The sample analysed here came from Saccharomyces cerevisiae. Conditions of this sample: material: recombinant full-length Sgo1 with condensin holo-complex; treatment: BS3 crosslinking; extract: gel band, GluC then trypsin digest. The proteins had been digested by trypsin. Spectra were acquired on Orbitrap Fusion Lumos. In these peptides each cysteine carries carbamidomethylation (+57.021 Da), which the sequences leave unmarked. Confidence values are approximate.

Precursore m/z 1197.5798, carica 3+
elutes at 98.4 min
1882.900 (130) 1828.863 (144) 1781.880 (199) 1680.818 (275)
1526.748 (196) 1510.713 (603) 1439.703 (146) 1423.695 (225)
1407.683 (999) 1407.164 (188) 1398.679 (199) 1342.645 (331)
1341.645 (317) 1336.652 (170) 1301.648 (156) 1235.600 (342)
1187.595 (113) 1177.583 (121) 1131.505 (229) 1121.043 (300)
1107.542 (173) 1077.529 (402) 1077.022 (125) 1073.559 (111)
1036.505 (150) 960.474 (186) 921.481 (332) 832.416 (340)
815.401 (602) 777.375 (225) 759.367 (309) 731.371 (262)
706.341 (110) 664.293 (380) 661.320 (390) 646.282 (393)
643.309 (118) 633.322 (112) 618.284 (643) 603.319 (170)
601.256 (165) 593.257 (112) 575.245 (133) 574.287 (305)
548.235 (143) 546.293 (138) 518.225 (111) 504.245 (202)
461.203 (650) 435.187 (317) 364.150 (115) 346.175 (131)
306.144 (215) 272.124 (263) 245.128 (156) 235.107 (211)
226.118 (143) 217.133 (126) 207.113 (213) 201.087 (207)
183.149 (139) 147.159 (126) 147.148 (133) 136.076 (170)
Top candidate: AYAEATGIPFTDISPQVTAMSHNNLQTINNENK with an M+1 precursor
Confidence in the match: 70%
Other contenders: AYAEATGIPFTDISPQ[Deamidated]VTAMSHNNLQTINNENK 20%; anything else 10%
The 1 Da shift has two readings: isotope or deamidation.
Protein match: Suppressor protein MPT5 (MPT5, P39016); Taxon: Saccharomyces cerevisiae
Marked peaks (top candidate): Imm-Y (136.076); a2 (207.113); b2 (235.107); internal AEA (272.124); b3 (306.144); internal PFT (346.175); internal YAE (364.150); b4 (435.187); internal PFTD (461.203); y4 (504.245); internal PFTDI (574.287); y5-NH3 (601.256); y5 (618.284); b7-H2O (646.282); internal PFTDIS (661.320); b7 (664.293); y6 (731.371); b8-H2O (759.367); b8 (777.375); y7 (832.416); y8 (960.474); y9 (1073.559); y19²⁺ (1077.022); y19²⁺ M+1 (1077.529); y10 (1187.595); y11 (1301.648); y16 (1828.863)